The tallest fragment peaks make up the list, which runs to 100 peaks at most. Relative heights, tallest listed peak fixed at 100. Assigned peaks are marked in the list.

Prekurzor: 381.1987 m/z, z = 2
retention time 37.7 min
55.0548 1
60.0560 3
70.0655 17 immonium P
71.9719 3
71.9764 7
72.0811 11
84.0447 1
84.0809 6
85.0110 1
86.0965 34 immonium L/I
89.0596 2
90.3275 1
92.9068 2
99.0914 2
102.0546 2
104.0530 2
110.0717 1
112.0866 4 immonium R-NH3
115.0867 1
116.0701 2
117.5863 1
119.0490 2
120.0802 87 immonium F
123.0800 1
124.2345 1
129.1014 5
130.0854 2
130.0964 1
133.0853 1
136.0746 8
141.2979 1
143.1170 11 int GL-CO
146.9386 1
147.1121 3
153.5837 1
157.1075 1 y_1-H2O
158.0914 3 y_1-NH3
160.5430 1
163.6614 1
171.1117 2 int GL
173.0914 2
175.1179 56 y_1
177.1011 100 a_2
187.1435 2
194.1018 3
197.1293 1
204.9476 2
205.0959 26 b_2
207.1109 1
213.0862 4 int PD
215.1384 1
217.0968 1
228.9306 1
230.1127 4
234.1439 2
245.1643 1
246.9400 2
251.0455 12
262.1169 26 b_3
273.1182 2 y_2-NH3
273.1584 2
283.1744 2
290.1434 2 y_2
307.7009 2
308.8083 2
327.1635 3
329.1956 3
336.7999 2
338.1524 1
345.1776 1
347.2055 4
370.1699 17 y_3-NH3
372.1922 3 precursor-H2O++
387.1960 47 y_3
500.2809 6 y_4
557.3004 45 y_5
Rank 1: GFGLPDR (prob. 99%)
Monoisotopic mass: 760.3868 Da
Explained intensity: 78%
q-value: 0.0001
From protein: HTH luxR-type domain-containing protein (NITMOv2_3419, A0A0K2GFT1)
Protein's organism: Nitrospira moscoviensis

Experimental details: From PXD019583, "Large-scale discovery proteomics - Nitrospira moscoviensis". Origin (species): Nitrospira moscoviensis. Experimental condition: run type: fraction series; strain: M-1; genome: NZ_CP011801.1; material: cells; medium: NOB mineral salts medium with nitrite; setting: membrane bioreactor, steady state; extract: soluble protein fraction, high pH reversed-phase fractionated; fraction: high pH fraction 4. Cleaved with trypsin. Spectra from Q Exactive.